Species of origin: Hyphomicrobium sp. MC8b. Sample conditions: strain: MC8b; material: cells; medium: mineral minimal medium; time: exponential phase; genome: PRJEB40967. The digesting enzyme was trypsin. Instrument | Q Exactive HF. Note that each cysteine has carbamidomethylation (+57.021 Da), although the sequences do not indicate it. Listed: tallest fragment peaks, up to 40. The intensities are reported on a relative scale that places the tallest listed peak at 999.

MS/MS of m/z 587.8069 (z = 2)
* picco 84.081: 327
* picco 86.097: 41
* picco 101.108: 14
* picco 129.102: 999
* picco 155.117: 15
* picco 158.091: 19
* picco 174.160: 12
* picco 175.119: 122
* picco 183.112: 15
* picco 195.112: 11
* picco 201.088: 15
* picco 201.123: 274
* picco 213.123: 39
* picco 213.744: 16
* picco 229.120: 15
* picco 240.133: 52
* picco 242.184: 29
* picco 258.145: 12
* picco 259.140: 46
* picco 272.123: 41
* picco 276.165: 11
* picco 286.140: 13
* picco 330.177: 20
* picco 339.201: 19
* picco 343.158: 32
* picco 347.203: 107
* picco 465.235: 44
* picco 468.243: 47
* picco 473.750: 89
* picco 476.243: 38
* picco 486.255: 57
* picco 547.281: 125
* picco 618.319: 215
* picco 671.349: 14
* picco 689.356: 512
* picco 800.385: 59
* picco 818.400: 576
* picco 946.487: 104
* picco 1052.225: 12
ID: DLKEAAAEATR (very high)
Modifications: none
Calculated mass: 1173.5990 Da
Precursor error: +0.2 ppm
Bonds covered: 9 of 10
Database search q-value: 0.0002
Protein match: Oligoendopeptidase F (SAMN04488557_0610, A0A1I7MWQ5)
Position in protein: 49-59
Order not fixed by the main ion series: D1-L2
Annotation: 175.119 -> y1, 276.165 -> y2, 347.203 -> y3, 476.243 -> y4, 547.281 -> y5, 618.319 -> y6, 689.356 -> y7, 818.400 -> y8, 946.487 -> y9, 473.750 -> y9++, 229.120 -> b2, 486.255 -> b4, 158.091 -> y1-NH3, 259.140 -> y2-NH3, 330.177 -> y3-NH3, 671.349 -> y7-H2O, 800.385 -> y8-H2O, 465.235 -> y9-NH3++, 339.201 -> b3-H2O, 468.243 -> b4-H2O, 201.123 -> a2, 201.088 -> EA internal, 240.133 -> KE-H2O internal, 242.184 -> LK internal, 258.145 -> KE internal, 272.123 -> EAA internal, 343.158 -> EAAA internal, 84.081 -> K-NH3 immonium, 86.097 -> L/I immonium, 101.108 -> K immonium